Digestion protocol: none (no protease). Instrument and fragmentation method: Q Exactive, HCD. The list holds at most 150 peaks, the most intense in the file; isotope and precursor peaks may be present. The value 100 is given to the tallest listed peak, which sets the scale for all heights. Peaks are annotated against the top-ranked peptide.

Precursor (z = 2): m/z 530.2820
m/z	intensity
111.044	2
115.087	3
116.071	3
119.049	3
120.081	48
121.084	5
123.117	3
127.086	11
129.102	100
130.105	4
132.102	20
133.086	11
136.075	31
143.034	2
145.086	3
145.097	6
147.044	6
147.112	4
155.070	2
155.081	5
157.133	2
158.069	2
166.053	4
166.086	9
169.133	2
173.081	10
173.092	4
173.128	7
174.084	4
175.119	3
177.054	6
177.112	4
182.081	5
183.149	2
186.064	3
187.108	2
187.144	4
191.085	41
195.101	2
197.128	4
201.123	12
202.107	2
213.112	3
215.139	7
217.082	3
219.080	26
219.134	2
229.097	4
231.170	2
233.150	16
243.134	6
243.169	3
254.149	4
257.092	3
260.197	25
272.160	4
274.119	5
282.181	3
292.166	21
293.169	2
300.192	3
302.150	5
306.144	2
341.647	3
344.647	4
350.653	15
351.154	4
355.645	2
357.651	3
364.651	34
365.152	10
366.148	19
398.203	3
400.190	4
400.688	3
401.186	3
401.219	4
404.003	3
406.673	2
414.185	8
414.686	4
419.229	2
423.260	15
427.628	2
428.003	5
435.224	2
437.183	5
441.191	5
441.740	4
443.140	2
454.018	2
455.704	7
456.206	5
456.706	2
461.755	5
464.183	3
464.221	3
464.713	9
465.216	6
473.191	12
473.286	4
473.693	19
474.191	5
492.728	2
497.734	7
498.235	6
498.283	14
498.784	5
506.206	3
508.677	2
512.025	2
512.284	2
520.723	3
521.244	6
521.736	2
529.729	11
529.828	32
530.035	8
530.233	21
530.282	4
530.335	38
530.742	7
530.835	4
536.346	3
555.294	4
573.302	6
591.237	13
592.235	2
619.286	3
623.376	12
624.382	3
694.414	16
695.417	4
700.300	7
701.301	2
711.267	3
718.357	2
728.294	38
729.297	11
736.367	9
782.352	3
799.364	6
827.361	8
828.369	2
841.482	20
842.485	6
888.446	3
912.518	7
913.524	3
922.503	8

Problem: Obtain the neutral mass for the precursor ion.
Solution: The m/z less the proton mass (1.00728), all multiplied by 2, is 1058.549 Da.

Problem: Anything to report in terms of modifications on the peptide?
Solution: Yes - oxidation on M1.

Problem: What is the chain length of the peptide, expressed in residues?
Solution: Length: 9 residues.

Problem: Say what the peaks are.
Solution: 120.081 is immonium F, 121.084 is immonium F+i, 132.102 is y_1, 136.075 is immonium Y, 155.081 is b_2-CH4SO, 191.085 is a_2, 219.080 is b_2, 243.169 is y_2-NH3, 254.149 is internal ASI-H2O, 260.197 is y_2, 272.160 is internal ASI, 302.150 is b_3-CH4SO, 306.144 is internal FAS, 366.148 is b_3, 419.229 is internal FASI, 423.260 is y_3, 435.224 is internal ASIY, 437.183 is b_4, 498.283 is parent-CH4SO²⁺, 498.784 is parent-CH4SO²⁺+i, 506.206 is b_5-H2O, 530.282 is parent²⁺, 536.346 is y_4, 573.302 is b_6-CH4SO, 619.286 is b_6-H2O, 623.376 is y_5, 624.382 is y_5+i, 694.414 is y_6, 695.417 is y_6+i, 736.367 is b_7-CH4SO, 782.352 is b_7-H2O, 841.482 is y_7, 842.485 is y_7+i, 912.518 is y_8, 913.524 is y_8+i

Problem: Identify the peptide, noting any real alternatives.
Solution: M(+15.99)AFASIYKL
Match confidence: 99%

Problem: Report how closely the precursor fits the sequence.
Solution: The deviation from the calculated m/z of 530.2808 is +2.3 ppm.

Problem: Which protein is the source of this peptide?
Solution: Transketolase (TKT, P29401), residues 167 to 175.

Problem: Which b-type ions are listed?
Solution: b2, b3 and b4.

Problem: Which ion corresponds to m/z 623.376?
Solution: Peak at m/z 623.376, assigned y_5: the last 5 residues (SIYKL), charge 1+.